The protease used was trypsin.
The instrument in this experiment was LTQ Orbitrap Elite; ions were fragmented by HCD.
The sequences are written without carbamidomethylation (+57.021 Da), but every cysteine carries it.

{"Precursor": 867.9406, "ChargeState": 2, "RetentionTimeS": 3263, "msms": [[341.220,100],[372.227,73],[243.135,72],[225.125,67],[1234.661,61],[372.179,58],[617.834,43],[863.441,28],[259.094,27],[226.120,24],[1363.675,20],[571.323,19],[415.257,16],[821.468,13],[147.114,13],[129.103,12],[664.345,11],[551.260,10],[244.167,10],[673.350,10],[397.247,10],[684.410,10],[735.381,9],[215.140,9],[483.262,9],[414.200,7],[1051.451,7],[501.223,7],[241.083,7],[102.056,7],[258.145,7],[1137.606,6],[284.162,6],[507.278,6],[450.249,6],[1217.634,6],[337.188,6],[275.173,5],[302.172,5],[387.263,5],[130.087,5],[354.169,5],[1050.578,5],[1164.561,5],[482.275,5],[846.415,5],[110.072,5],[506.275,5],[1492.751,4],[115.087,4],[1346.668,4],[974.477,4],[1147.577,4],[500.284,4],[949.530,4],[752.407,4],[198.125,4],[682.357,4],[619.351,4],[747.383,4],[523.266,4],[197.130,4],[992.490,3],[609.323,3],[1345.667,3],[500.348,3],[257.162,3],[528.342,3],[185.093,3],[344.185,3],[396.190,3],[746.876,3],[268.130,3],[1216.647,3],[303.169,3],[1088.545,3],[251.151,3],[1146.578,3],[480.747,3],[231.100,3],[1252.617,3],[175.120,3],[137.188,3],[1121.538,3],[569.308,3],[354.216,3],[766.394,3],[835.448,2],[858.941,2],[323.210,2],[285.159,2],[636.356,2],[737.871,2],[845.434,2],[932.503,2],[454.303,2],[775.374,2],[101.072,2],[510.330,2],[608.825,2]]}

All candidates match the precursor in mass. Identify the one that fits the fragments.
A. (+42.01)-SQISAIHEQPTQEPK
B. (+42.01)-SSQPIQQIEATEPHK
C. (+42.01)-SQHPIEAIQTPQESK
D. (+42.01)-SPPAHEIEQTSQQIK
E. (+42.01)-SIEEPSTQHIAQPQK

E: (+42.01)-SIEEPSTQHIAQPQK. Matched b and y ions by option: 2 for A, 2 for B, 2 for C, 1 for D and 20 for E.

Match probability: 99%
Labelled peaks: 147.114 = y1, 275.173 = y2, 372.227 = y3, 500.284 = y4, 571.323 = y5, 684.410 = y6, 821.468 = y7, 949.530 = y8, 1050.578 = y9, 1137.606 = y10, 569.308 = y10++, 1234.661 = y11, 617.834 = y11++, 682.357 = y12++, 1492.751 = y13, 746.876 = y13++, 243.135 = b2, 372.179 = b3, 501.223 = b4, 1164.561 = b10, 129.103 = y1-H2O, 130.087 = y1-NH3, 257.162 = y2-H2O, 258.145 = y2-NH3, 354.216 = y3-H2O, 482.275 = y4-H2O, 483.262 = y4-NH3, 932.503 = y8-NH3, 1216.647 = y11-H2O, 1217.634 = y11-NH3, 608.825 = y11-H2O++, 609.323 = y11-NH3++, 1346.668 = y12-NH3, 673.350 = y12-H2O++, 737.871 = y13-H2O++, 225.125 = b2-H2O, 354.169 = b3-H2O, 102.056 = a1, 215.140 = a2, 344.185 = a3, 858.941 = prec-H2O++, 185.093 = internal PS, 198.125 = internal QP-CO, 226.120 = internal QP, 231.100 = internal EE-CO, 241.083 = internal EE-H2O, 251.151 = internal HI, 259.094 = internal EE, 414.200 = internal PSTQ, 450.249 = internal QHIA, 551.260 = internal PSTQH, 664.345 = internal PSTQHI, 101.072 = immonium Q, 110.072 = immonium H, 747.383 = y13++ iso1